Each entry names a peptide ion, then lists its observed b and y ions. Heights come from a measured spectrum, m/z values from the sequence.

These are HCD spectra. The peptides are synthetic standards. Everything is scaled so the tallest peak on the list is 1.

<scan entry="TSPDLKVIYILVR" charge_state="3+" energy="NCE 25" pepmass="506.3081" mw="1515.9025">
<mz_values>175.119 189.087 194.139 250.681 274.187 332.213 387.271 427.753 438.289 500.355 502.337 509.284 558.879 616.392 642.346 663.419 664.919 708.435 741.414 776.503 854.498 875.571 1003.666 1017.562</mz_values>
<intensity_values>0.015 0.227 0.004 0.016 0.029 0.026 0.099 0.004 0.003 0.083 0.010 0.005 0.078 0.050 0.005 0.137 1.000 0.049 0.016 0.061 0.016 0.052 0.016 0.006</intensity_values>
<annotation>"y1" "b2" "y3 2+" "y4 2+" "y2" "y5 2+" "y3" "b8 2+" "y7 2+" "y4" "y8 2+" "b9 2+" "y9 2+" "y10 2+" "b6" "y5" "y11 2+" "y12 2+" "b7" "y6" "b8" "y7" "y8" "b9"</annotation>
</scan>

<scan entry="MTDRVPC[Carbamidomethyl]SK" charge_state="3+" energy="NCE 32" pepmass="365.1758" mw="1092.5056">
<mz_values>147.113 234.145 246.118 373.703 394.175 431.216 481.740 491.228</mz_values>
<intensity_values>0.957 0.609 0.115 0.515 0.422 0.513 1.000 0.754</intensity_values>
<annotation>"y1" "y2" "y4 2+" "y6 2+" "y3" "y7 2+" "y8 2+" "y4"</annotation>
</scan>

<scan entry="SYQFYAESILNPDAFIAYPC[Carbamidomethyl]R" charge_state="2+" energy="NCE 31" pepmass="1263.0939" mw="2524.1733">
<mz_values>175.119 251.103 379.161 432.202 526.230 595.266 666.303 760.330 779.387 889.373 926.455 997.492 1209.572 1323.615 1436.699 1549.783 1636.815 1765.858 1836.895</mz_values>
<intensity_values>0.050 0.044 0.221 0.654 0.160 0.253 0.258 0.038 0.156 0.086 0.085 0.332 1.000 0.525 0.606 0.132 0.221 0.104 0.132</intensity_values>
<annotation>"y1" "b2" "b3" "y3" "b4" "y4" "y5" "b6" "y6" "b7" "y7" "y8" "y10" "y11" "y12" "y13" "y14" "y15" "y16"</annotation>
</scan>